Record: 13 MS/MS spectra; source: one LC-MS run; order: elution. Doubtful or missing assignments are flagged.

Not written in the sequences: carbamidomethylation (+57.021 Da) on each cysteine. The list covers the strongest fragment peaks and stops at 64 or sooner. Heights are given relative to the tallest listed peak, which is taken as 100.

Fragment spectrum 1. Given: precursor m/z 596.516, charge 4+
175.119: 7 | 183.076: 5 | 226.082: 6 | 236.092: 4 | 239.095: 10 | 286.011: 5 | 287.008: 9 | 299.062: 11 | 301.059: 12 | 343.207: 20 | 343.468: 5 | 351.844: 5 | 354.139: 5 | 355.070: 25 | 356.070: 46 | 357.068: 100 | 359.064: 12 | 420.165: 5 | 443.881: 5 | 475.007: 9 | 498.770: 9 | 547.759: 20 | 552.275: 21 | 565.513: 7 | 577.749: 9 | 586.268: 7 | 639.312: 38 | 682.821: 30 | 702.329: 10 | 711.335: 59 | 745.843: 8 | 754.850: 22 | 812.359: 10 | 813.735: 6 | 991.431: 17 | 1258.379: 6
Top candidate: QNQQSSSDSGSSSSSEDERPKR (90%)
Fragment ions:
y1	175.12
b2-NH3	226.08
y5 2+	343.21
b3-NH3	354.14
y9 2+	552.28
b5	586.27
y11 2+	639.31
y12 2+	682.82
y13-H2O 2+	702.33
y13 2+	711.34
y14-H2O 2+	745.84
y14 2+	754.85
y15 2+	812.36

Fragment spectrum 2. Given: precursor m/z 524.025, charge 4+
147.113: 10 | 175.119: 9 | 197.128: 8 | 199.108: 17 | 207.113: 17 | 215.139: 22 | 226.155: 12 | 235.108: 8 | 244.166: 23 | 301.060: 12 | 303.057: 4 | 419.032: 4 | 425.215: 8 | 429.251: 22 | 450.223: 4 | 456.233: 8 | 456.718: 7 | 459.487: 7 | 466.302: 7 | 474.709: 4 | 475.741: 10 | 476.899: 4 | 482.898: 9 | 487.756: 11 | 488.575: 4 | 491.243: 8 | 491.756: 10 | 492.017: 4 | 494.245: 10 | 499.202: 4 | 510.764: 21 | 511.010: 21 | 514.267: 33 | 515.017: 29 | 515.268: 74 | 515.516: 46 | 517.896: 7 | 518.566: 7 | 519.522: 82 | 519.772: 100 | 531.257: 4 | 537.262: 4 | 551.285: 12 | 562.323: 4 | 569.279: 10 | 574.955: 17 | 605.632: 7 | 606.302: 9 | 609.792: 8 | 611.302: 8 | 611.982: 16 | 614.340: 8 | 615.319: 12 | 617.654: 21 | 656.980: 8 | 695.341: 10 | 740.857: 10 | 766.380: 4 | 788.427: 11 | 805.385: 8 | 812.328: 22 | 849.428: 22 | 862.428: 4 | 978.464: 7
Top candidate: ELKLENHQEN[Deamidated]SRNQKPK (80%) or ELKLENHQENSRN[Deamidated]QKPK (10%)
Localization is not certain.
Fragment ions (first sequence):
y1	147.11
a2	215.14
y2-H2O	226.16
y2	244.17
y7 2+	429.25
y11 3+	456.23
b4-H2O	466.30
b8-H2O 2+	487.76
y12 3+	494.25
p-H2O 4+	519.52
p-NH3 4+	519.77
y13 3+	537.26
y9 2+	551.29
y14 3+	574.96
y10-H2O 2+	606.30
b10-H2O 2+	609.79
y10 2+	615.32
y15 3+	617.65
y12 2+	740.86
y13 2+	805.39

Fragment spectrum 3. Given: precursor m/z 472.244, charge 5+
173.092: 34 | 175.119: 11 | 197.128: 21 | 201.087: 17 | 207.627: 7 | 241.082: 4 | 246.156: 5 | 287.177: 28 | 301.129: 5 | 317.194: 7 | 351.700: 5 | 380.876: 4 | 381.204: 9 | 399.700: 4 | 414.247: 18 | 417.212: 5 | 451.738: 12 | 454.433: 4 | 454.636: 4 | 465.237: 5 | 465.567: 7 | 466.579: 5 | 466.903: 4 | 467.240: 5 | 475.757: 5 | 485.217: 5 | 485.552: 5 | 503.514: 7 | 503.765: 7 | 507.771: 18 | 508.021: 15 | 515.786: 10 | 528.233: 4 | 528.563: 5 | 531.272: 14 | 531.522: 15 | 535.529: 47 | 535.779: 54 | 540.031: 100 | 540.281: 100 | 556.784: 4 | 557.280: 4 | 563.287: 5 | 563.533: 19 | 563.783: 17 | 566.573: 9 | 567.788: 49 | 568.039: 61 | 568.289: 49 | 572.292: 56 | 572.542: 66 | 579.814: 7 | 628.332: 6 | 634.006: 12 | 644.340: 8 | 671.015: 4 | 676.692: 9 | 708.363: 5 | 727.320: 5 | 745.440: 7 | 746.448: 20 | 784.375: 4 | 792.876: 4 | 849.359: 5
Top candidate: AEEQARKEQEQKAEEERIR (90%)
Fragment ions:
a2	173.09
y1	175.12
b2	201.09
y4 2+	287.18
y5 2+	351.70
y7 2+	451.74
y8 2+	515.79
y9 2+	579.81
y15 3+	634.01
y10 2+	644.34
y16 3+	676.69
y11 2+	708.36

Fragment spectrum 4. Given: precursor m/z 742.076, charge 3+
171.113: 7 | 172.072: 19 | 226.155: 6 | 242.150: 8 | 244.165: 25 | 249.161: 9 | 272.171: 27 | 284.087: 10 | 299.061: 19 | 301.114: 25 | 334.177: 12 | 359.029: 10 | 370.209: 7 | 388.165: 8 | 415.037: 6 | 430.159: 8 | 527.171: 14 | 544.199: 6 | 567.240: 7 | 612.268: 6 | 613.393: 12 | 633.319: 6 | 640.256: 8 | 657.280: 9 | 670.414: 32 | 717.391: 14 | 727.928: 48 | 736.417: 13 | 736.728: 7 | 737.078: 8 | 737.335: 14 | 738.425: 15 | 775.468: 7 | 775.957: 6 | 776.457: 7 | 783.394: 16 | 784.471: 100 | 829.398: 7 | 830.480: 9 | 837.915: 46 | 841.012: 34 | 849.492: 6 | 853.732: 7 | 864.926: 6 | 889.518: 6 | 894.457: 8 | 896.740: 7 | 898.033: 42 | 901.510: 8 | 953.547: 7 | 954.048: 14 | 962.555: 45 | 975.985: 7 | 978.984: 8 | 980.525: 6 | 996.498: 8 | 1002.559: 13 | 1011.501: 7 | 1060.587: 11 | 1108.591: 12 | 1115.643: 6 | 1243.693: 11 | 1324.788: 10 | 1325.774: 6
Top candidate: NGEENIIDNPYLRPVKKPK (99%)
Fragment ions:
b2	172.07
y2-H2O	226.16
y2	244.17
b3-NH3	284.09
b3	301.11
b4	430.16
b5-NH3	527.17
b5	544.20
y10 2+	613.39
b6-NH3	640.26
b6	657.28
y11 2+	670.41
y12 2+	727.93
y13-H2O 2+	775.47
y13-NH3 2+	775.96
y13-NH3 2+ 13C	776.46
y13 2+	784.47
y14 2+	841.01
y15-NH3 2+	889.52
y15 2+	898.03
y16-H2O 2+	953.55
y16-NH3 2+	954.05
y16 2+	962.56

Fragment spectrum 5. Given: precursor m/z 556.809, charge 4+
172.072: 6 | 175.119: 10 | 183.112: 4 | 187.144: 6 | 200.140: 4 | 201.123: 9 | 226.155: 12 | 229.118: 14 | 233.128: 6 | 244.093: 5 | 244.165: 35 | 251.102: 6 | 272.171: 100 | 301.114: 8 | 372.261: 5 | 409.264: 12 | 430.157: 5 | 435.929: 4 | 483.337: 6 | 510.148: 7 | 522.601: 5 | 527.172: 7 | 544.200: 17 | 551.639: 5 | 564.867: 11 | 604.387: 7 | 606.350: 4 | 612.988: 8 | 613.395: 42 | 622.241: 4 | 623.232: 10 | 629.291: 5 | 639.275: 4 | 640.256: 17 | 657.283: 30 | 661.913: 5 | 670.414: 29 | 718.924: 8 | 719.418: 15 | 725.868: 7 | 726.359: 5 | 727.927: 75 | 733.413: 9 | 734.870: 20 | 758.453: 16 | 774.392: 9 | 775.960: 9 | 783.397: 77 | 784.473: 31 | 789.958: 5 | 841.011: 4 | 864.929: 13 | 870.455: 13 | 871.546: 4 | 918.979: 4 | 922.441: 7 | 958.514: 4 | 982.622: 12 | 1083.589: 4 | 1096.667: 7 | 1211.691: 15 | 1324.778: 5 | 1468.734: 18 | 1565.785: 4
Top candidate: NGEENIIDNPYLRPVKKPK (99%)
Fragment ions:
b2	172.07
int ID-CO	201.12
y2-H2O	226.16
int ID	229.12
int EN	244.09
y2	244.17
b3	301.11
y3	372.26
y10 3+	409.26
b4	430.16
y8 2+	483.34
b5-NH3	527.17
b5	544.20
y9 2+	564.87
y10 2+	613.40
a6	629.29
b6-H2O	639.28
b6-NH3	640.26
b6	657.28
y11 2+	670.41
y12-H2O 2+	718.92
y12-NH3 2+	719.42
y12 2+	727.93
y13-NH3 2+	775.96
y13 2+	784.47
y14 2+	841.01

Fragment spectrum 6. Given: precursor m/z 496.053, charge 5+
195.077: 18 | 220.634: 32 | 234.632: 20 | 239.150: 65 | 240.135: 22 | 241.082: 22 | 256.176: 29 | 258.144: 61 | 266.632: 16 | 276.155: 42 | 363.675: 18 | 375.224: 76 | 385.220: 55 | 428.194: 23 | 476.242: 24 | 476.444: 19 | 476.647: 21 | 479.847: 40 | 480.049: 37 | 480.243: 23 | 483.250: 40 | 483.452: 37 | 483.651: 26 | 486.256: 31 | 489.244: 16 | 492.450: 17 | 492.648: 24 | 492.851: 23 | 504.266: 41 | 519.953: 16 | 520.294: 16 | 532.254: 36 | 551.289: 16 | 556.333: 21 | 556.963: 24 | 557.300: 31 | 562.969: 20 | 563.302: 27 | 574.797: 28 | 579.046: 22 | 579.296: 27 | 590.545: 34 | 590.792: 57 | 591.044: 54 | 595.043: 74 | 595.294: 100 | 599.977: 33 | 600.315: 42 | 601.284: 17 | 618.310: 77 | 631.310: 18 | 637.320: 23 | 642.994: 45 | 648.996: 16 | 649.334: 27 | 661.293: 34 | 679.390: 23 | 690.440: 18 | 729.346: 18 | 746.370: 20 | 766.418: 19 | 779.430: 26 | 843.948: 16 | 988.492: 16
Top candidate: VREM[Oxidation]EEEAEKLKELQNEVEK (99%)
Fragment ions:
b2-NH3	239.15
b2	256.18
y2-H2O	258.14
b4 2+	266.63
y2	276.16
y3	375.22
b3	385.22
p-CH4SO 5+	483.25
p-CH4SO 5+ 13C	483.45
p-CH4SO 5+ 13C2	483.65
y4-H2O	486.26
p-H2O 5+	492.45
p-NH3 5+	492.65
p-NH3 5+ 13C	492.85
y4	504.27
y13 3+	519.95
b4	532.25
y14 3+	562.97
y14 3+ 13C	563.30
y5-NH3	601.28
y5	618.31
y16 3+	649.00
y16 3+ 13C	649.33
b5	661.29
y11 2+	679.39
y6-NH3	729.35
y6	746.37
y13 2+	779.43
y14 2+	843.95
y8	988.49

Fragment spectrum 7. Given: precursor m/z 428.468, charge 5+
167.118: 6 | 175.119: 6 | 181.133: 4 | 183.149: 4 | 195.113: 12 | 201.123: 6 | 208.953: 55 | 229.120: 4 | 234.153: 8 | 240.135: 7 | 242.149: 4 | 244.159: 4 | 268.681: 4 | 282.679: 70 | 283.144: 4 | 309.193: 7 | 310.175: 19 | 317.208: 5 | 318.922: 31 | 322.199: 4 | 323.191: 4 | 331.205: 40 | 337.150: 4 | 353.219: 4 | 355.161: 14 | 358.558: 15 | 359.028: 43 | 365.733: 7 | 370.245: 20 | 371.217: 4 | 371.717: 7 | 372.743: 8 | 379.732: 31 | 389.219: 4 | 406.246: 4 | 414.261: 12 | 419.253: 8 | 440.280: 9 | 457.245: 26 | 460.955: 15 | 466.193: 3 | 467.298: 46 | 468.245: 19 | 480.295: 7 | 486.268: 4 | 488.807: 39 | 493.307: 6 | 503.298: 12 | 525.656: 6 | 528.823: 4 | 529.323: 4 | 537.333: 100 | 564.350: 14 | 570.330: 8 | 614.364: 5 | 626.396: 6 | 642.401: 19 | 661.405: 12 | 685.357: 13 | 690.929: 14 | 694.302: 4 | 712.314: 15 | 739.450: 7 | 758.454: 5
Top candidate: KQLPPPPPPIPPPRPLIQR (99%)
Fragment ions:
int PP-CO	167.12
y1	175.12
int PP	195.11
b4 2+	234.15
b2-NH3	240.14
int QL	242.15
b5 2+	282.68
b6-H2O 2+	322.20
b6 2+	331.21
b3-NH3	353.22
y9 3+	358.56
b3	370.25
b7-NH3 2+	371.22
b7 2+	379.73
int PPPP	389.22
b8-H2O 2+	419.25
y7 2+	440.28
y12 3+	460.96
b4	467.30
y8-NH3 2+	480.30
int PPPPP	486.27
y8 2+	488.81
y13 3+	493.31
y14 3+	525.66
y9-NH3 2+	528.82
y9-NH3 2+ 13C	529.32
y9 2+	537.33
b5	564.35
y5	626.40
y11 2+	642.40
b6	661.41
y12 2+	690.93
y13 2+	739.45
b7	758.45

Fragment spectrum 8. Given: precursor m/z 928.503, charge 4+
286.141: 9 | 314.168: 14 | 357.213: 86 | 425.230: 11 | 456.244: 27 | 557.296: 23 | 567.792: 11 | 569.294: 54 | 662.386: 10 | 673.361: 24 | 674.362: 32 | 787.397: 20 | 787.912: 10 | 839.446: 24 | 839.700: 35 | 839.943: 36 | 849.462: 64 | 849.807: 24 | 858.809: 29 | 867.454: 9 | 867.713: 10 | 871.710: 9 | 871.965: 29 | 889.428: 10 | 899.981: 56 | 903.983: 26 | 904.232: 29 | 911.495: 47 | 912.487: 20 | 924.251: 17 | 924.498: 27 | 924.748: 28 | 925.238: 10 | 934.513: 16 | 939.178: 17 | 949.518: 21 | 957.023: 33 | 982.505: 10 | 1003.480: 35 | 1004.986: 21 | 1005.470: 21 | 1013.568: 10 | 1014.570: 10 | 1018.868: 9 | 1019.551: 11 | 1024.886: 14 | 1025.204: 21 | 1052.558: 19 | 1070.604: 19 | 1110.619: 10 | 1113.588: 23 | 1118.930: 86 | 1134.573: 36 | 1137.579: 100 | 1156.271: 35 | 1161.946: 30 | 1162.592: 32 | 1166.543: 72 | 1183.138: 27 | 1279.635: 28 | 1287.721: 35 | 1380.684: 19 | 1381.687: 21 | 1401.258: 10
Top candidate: VKEPSVQEATSTSDILKVPKPEPIPEPKEPSPEK (90%)
Fragment ions:
b3	357.21
y8 2+	456.24
y5	557.30
y10 2+	569.29
int PKPEPI	662.39
y12 2+	674.36
y14 2+	787.40
y31 4+	839.45
y31 4+ 13C	839.70
b24 3+	858.81
y32 4+	871.71
y32 4+ 13C	871.97
y16 2+	899.98
y8	911.50
p-NH3 4+	924.25
p-NH3 4+ 13C	924.50
p-NH3 4+ 13C2	924.75
y17 2+	949.52
b18 2+	957.02
y18 2+	1013.57
b31 3+	1113.59
y31 3+	1118.93
y10	1137.58
y32 3+	1161.95
b24 2+	1287.72

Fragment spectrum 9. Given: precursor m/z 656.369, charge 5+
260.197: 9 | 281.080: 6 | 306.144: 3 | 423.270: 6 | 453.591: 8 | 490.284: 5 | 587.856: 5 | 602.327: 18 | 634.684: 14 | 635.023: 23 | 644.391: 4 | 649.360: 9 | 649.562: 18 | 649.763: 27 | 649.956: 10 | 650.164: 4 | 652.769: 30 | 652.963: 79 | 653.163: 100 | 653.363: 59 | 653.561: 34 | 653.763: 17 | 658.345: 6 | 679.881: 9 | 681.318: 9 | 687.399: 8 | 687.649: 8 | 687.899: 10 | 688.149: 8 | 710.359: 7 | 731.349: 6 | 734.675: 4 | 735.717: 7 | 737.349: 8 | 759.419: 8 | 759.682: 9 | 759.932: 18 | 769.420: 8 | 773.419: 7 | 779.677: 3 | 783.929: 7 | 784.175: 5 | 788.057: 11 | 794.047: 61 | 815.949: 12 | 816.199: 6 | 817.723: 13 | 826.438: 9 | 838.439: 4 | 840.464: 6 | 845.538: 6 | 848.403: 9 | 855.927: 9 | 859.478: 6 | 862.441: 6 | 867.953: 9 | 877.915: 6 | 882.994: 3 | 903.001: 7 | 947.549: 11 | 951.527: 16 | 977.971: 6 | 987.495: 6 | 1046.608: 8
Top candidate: QNTSTPVRKPGPLPSSLDDLKVSELKTELK (90%)
Fragment ions:
y2	260.20
y4	490.28
y10 2+	587.86
y16 3+	602.33
y17 3+	634.68
y17 3+ 13C	635.02
y11 2+	644.39
p-H2O 5+	652.77
p-NH3 5+	652.96
p-NH3 5+ 13C	653.16
p-NH3 5+ 13C2	653.36
p-NH3 5+ 13C3	653.56
b13-H2O 2+	679.88
b7-H2O	710.36
y13 2+	759.42
y15 2+	859.48
y16 2+	903.00
y8	947.55
y17 2+	951.53
b19-NH3 2+	987.50
y9	1046.61

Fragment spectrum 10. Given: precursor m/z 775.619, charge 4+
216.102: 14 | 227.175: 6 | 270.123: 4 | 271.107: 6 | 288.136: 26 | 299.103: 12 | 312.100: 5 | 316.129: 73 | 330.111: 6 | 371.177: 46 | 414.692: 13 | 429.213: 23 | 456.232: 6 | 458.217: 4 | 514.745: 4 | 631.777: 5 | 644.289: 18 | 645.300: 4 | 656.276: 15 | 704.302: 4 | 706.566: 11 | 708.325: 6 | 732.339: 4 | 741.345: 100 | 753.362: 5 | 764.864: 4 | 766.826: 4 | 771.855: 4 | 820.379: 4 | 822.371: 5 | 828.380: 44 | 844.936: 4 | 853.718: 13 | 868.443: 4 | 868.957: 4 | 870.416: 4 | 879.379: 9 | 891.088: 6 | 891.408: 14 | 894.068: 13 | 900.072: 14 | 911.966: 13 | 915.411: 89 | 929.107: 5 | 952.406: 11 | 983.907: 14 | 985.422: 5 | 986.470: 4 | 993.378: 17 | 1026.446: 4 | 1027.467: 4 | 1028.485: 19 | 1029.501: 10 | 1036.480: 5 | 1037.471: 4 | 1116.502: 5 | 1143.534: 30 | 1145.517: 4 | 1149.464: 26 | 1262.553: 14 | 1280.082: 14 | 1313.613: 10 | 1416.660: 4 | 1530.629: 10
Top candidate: WEIIAEDETKEAENQGLDISSPGMSGHR (90%)
Fragment ions:
int II	227.18
a2	288.14
b2	316.13
y7 2+	371.18
y8 2+	414.69
b3	429.21
y4	456.23
y9 2+	458.22
y10 2+	514.75
y6	644.29
b12 2+	708.33
y7	741.35
y8	828.38
y25 3+	891.09
y9	915.41
b18-H2O 2+	1027.47
y10	1028.49
b18 2+	1036.48
y11	1143.53
y13	1313.61

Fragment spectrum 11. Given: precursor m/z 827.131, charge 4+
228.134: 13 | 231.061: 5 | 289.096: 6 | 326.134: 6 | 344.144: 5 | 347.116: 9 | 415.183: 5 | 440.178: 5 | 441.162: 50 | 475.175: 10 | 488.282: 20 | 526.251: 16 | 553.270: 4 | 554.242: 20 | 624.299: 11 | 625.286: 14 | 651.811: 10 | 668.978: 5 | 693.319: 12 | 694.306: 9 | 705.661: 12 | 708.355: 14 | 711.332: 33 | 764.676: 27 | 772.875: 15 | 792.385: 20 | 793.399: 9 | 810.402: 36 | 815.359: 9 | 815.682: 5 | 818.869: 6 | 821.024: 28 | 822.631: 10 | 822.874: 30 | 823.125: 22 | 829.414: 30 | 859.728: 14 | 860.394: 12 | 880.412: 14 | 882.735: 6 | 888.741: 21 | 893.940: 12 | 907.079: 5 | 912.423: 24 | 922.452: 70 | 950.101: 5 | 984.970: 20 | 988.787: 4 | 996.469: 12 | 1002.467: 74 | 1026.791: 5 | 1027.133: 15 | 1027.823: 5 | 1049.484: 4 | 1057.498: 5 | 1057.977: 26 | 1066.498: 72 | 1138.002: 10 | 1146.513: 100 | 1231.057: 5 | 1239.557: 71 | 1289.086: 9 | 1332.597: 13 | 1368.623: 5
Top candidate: QVDDLASVWCQCGELELRHENYDEALR (99%)
Fragment ions:
b2	228.13
int DD	231.06
int CQ	289.10
b3-NH3	326.13
int DDL	344.14
int WC	347.12
int DDLA	415.18
b4-H2O	440.18
b4-NH3	441.16
int WCQ	475.18
y4	488.28
b5-NH3	554.24
b6-H2O	624.30
b6-NH3	625.29
y10 2+	651.81
y11 2+	708.36
y17 3+	711.33
y18 3+	764.68
y12 2+	772.88
b8-H2O	810.40
p-H2O 4+	822.63
p-NH3 4+	822.87
p-NH3 4+ 13C	823.13
y13 2+	829.41
y20 3+	859.73
y7	880.41
y21 3+	888.74
y14 2+	893.94
y22 3+	912.42
y15 2+	922.45
y23 3+	950.10
b9-H2O	996.47
y16 2+	1002.47
y25 3+	1026.79
y25 3+ 13C	1027.13
y17-H2O 2+	1057.50
y17-NH3 2+	1057.98
y17 2+	1066.50
y18-NH3 2+	1138.00
y9	1146.51
y19 2+	1239.56
y20 2+	1289.09
y21 2+	1332.60

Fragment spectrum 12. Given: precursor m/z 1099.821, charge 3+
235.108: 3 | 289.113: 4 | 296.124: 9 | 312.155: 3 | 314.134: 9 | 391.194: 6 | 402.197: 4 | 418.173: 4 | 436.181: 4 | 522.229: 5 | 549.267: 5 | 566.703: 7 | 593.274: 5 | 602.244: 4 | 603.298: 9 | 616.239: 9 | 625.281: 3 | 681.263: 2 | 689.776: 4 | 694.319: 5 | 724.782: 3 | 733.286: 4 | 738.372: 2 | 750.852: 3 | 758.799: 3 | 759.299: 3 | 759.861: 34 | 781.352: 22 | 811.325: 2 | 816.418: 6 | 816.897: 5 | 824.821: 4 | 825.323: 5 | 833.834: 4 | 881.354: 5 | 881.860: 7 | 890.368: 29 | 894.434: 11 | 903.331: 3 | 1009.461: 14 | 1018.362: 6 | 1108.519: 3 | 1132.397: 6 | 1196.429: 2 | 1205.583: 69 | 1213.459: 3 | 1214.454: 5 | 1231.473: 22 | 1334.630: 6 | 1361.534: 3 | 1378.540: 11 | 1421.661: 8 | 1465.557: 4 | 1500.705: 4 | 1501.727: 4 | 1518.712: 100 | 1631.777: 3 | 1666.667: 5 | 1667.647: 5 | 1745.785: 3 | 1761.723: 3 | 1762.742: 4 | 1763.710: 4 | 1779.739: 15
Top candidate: N[Deamidated]GEENKDDDNVFSSNLPSEPVDISTAMSER (70%) or NGEEN[Deamidated]KDDDNVFSSNLPSEPVDISTAMSER (25%)
Localization is not certain.
Fragment ions (first sequence):
int FS	235.11
int SSN	289.11
int PSE-H2O	296.12
int PVD	312.16
int PSE	314.13
y3	391.19
int SSNL	402.20
int FSSN	436.18
y4	522.23
b10 2+	566.70
y5	593.27
y11 2+	603.30
b11 2+	616.24
int PSEPVD	625.28
b12-NH3 2+	681.26
b12 2+	689.78
y6	694.32
b13-NH3 2+	724.78
b13 2+	733.29
y14-H2O 2+	750.85
y14 2+	759.86
y7	781.35
b15-H2O 2+	824.82
b15-NH3 2+	825.32
b15 2+	833.83
b16-H2O 2+	881.35
b16-NH3 2+	881.86
b16 2+	890.37
y8	894.43
b8	903.33
y9	1009.46
b9	1018.36
y10	1108.52
b10	1132.40
y11	1205.58
b11-H2O	1213.46
b11-NH3	1214.45
b11	1231.47
y12	1334.63
b12-NH3	1361.53
b12	1378.54
y13	1421.66
b13	1465.56
y14-H2O	1500.71
y14	1518.71
y15	1631.78
b15	1666.67
b16-H2O	1761.72
b16	1779.74

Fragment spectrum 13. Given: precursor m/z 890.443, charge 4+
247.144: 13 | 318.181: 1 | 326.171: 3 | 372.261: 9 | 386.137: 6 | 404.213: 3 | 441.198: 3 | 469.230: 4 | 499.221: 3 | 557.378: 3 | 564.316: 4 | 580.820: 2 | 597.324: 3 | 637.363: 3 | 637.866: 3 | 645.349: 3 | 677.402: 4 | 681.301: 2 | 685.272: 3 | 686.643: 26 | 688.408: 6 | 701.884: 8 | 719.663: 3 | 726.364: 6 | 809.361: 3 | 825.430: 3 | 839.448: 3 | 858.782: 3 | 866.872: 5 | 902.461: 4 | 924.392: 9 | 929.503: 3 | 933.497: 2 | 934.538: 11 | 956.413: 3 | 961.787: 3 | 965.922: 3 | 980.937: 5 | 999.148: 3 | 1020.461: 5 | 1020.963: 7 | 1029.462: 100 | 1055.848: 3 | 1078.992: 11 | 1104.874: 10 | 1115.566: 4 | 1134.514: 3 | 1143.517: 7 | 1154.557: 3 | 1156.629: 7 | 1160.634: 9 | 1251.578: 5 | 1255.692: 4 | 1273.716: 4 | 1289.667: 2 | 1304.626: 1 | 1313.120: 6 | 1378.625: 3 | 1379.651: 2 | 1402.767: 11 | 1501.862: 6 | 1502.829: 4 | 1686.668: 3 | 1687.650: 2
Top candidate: VFFGLLKEPEIEVPLDDEDEEGENEEGKPKK (99%)
Fragment ions:
b2	247.14
int FGL	318.18
int EVP	326.17
y3	372.26
int PLDD	441.20
int EPEI	469.23
y5	557.38
b5	564.32
b10 2+	580.82
b11 2+	637.36
b11 2+ 13C	637.87
b6	677.40
int PLDDED	685.27
y18 3+	686.64
b12 2+	701.88
y19 3+	719.66
y14 2+	809.36
y15 2+	866.87
y16 2+	924.39
y8	929.50
b8	934.54
y17 2+	980.94
y26 3+	999.15
y18-H2O 2+	1020.46
y18-H2O 2+ 13C	1020.96
y18 2+	1029.46
y28 3+	1055.85
y19 2+	1078.99
y29 3+	1104.87
y10	1115.57
y20-H2O 2+	1134.51
y20 2+	1143.52
b10	1160.63
b11-H2O	1255.69
b11	1273.72
y23 2+	1313.12
b12	1402.77

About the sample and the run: Derived from Homo sapiens. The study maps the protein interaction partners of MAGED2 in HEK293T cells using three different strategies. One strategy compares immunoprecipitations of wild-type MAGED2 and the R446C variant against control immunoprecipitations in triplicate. Enzyme: trypsin. Which fragmentation method? HCD.